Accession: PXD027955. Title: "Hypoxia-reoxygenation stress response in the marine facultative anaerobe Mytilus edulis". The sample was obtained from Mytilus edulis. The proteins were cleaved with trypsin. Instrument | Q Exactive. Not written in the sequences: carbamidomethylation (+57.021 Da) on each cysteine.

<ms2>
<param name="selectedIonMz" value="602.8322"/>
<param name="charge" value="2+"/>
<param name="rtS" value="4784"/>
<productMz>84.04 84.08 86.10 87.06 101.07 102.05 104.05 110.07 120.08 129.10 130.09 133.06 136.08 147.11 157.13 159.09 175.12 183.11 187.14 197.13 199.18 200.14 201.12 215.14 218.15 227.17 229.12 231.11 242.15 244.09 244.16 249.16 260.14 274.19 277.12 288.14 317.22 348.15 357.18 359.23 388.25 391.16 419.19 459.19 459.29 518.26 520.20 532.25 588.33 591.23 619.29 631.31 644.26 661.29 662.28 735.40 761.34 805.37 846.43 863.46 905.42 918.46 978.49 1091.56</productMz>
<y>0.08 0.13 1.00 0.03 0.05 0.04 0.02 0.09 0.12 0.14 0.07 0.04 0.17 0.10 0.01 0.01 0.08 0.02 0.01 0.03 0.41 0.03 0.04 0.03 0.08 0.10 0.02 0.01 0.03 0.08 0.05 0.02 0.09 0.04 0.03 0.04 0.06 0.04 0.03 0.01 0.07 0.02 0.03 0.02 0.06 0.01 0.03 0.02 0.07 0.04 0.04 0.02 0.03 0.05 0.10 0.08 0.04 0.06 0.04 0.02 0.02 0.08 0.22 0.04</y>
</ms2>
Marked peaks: 84.04 is imm(E-H2O); 84.08 is imm(K-NH3); 86.10 is imm(L/I); 101.07 is imm(Q); 102.05 is imm(E); 120.08 is imm(F); 129.10 is y1-H2O+; 130.09 is y1-NH3+; 147.11 is y1+; 199.18 is a2+; 200.14 is y2-H2O+; 201.12 is y2-NH3+; 218.15 is y2+; 227.17 is b2+; 229.12 is internal ID; 242.15 is internal AAV; 244.09 is internal DQ; 277.12 is internal FE; 317.22 is y3+; 348.15 is internal FEA; 357.18 is internal IDQ; 388.25 is y4+; 391.16 is internal DQF; 419.19 is internal FEAA; 459.29 is y5+; 520.20 is internal DQFE; 588.33 is y6+; 735.40 is y7+; 846.43 is y8-NH3+; 863.46 is y8+; 978.49 is y9+; 1091.56 is y10+
Suggested sequence: IIDQFEAAVAK
Certainty: 0.99
Modifications: none | Chemical formula: C55H89N13O17 | Calculated mass: 1203.6499 Da | Precursor mass error: -0.1 ppm | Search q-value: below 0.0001 | Protein match: long-chain-fatty-acid--CoA ligase (MEDL_45892, A0A8S3TI71) | Position in protein: 56-66 | Protein's organism: Mytilus edulis | Stretches of unproven order: none